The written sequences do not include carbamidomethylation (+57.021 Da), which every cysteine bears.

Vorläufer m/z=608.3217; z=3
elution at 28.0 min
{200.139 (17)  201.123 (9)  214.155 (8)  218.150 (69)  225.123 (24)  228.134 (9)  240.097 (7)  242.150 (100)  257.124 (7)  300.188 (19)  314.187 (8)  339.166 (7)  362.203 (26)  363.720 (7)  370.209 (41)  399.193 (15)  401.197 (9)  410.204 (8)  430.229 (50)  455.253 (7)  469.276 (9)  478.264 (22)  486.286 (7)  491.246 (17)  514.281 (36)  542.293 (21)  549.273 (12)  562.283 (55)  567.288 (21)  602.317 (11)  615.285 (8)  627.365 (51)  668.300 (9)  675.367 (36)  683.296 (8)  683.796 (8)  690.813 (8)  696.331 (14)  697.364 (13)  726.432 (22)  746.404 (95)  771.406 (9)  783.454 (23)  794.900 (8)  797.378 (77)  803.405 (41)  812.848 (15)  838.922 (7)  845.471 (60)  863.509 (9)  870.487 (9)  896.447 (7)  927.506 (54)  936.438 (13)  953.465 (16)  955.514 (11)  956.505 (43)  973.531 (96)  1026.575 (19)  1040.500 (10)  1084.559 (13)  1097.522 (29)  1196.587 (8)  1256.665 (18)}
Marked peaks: 200.139 y2-H2O | 201.123 y2-NH3 | 218.150 y2 | 314.187 b5++ | 363.720 b6++ | 399.193 y7++ | 401.197 b3 | 430.229 y4 | 455.253 b9-H2O++ | 486.286 a4 | 514.281 b4 | 567.288 y5 | 602.317 precursor-H2O+++ | 627.365 b5 | 696.331 y6 | 697.364 b13++ | 726.432 b6 | 783.454 b7 | 794.900 b15-NH3++ | 797.378 y7 | 803.405 b15++ | 838.922 b16++ | 863.509 b9-CH4SO | 870.487 b8 | 896.447 y8 | 927.506 b9 | 936.438 y9-NH3 | 953.465 y9 | 1026.575 b10 | 1040.500 y10 | 1097.522 y11 | 1196.587 y12 | 1256.665 b12
Call: RPM[+15.9949]IIVGSGVTEHPDAK [confident, 99%]
Elemental formula: C78H131N23O25S | Precursor error: +1.4 ppm | Share of listed intensity explained: 47% | Order not fixed by the main ion series: R1-M3, P14-D15

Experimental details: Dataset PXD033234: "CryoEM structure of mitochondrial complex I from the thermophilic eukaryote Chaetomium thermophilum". Sample origin: Thermochaetoides thermophila. Mitochondrial complex I was purified from the thermophilic fungus Chaetomium thermophilum for a cryo-EM structure study. A single proteomic run checks the protein composition of the purified complex. Conditions of this sample: material: purified mitochondrial complex I. Protease used: trypsin. Data were collected with HCD fragmentation on Orbitrap Fusion Lumos.